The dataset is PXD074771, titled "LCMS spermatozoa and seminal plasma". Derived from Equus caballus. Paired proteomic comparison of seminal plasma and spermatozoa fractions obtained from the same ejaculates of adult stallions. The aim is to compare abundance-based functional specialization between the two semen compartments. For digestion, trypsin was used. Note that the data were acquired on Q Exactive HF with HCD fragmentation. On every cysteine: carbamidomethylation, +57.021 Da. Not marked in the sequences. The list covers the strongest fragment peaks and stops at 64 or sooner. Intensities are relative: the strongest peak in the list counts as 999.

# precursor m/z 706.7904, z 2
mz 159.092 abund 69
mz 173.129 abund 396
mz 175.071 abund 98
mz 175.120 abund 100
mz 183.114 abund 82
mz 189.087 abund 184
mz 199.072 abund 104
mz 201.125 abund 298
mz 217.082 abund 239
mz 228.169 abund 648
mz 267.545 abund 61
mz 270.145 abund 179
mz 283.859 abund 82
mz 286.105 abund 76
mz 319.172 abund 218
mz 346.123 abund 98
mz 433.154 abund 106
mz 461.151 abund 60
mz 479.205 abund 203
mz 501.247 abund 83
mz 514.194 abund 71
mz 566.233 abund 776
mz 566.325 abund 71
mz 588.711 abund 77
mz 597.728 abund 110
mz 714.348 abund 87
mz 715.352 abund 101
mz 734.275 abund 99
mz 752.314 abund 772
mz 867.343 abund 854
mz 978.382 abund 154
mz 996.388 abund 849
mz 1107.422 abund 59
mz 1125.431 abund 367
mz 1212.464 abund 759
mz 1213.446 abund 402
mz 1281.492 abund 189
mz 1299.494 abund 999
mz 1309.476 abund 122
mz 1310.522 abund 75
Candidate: ISSEEDWSCGSR (prob. 99%)
Formula: C56H85N17O24S
Monoisotopic mass: 1411.5674 Da
Intensity explained: 79%
From protein: Beta-mannosidase (MANBA, A0A9L0TSA5)
Taxon: Equus caballus
Precursor neutral mass: 1411.566 Da
Explained peaks:
mz 159.092 abund 69 (Imm-W)
mz 173.129 abund 396 (a(2))
mz 175.071 abund 98 (int SS)
mz 175.120 abund 100 (y(1))
mz 183.114 abund 82 (b(2)-H2O)
mz 189.087 abund 184 (int SE-CO)
mz 199.072 abund 104 (int SE-H2O)
mz 201.125 abund 298 (b(2))
mz 217.082 abund 239 (int SE)
mz 228.169 abund 648 (none)
mz 267.545 abund 61 (none)
mz 270.145 abund 179 (b(3)-H2O)
mz 283.859 abund 82 (none)
mz 286.105 abund 76 (none)
mz 319.172 abund 218 (y(3))
mz 346.123 abund 98 (int SEE)
mz 433.154 abund 106 (none)
mz 461.151 abund 60 (int SEED)
mz 479.205 abund 203 (y(4))
mz 501.247 abund 83 (none)
mz 514.194 abund 71 (none)
mz 566.233 abund 776 (y(5))
mz 566.325 abund 71 (none)
mz 588.711 abund 77 (none)
mz 597.728 abund 110 (y(10)-H2O++)
mz 714.348 abund 87 (none)
mz 715.352 abund 101 (none)
mz 734.275 abund 99 (none)
mz 752.314 abund 772 (y(6))
mz 867.343 abund 854 (y(7))
mz 978.382 abund 154 (y(8)-H2O)
mz 996.388 abund 849 (y(8))
mz 1107.422 abund 59 (y(9)-H2O)
mz 1125.431 abund 367 (y(9))
mz 1212.464 abund 759 (y(10))
mz 1213.446 abund 402 (none)
mz 1281.492 abund 189 (y(11)-H2O)
mz 1299.494 abund 999 (y(11))
mz 1309.476 abund 122 (none)
mz 1310.522 abund 75 (none)